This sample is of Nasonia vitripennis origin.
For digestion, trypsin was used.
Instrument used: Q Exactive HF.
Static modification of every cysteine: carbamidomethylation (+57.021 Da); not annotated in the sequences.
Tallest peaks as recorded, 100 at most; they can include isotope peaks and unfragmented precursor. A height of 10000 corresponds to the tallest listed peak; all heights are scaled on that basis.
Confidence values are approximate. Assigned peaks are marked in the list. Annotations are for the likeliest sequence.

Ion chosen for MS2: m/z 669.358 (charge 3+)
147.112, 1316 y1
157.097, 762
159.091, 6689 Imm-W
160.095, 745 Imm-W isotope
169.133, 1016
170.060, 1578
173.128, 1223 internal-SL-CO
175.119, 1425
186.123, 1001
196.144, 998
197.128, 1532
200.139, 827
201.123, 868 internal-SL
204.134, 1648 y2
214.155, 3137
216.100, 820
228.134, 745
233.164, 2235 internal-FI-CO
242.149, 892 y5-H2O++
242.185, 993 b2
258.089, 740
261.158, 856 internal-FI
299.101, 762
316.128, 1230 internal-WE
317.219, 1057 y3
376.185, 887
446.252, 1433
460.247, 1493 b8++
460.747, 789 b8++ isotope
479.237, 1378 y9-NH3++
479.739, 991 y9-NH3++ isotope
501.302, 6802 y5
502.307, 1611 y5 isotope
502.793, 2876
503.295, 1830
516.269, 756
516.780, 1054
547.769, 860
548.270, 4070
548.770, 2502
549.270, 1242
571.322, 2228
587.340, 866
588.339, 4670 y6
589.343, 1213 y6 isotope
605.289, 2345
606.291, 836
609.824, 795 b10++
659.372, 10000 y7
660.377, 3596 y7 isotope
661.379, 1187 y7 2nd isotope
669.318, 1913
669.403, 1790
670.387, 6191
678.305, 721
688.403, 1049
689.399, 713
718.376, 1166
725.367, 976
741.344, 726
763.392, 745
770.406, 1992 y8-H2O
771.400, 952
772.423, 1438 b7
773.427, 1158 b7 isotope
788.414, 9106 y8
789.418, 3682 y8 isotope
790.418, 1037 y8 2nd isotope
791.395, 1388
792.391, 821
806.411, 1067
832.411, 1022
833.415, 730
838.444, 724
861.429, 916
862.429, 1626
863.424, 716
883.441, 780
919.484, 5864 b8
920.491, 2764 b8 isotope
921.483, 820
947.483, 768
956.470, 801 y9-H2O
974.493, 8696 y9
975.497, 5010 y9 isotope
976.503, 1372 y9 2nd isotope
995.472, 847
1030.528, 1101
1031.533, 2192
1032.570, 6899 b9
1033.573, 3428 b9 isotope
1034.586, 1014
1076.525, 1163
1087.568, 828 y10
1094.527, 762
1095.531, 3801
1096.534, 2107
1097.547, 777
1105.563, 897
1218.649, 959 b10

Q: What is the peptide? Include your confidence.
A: LKDKTGEFIWEASPSLGK - 99%
Another precursor seems to contribute: GKYSEVFEAYNITNNEK, charge 3, m/z 669.32; its peaks: b2 186.123, y5 605.289, y6 718.376, y7 832.411, y8 995.472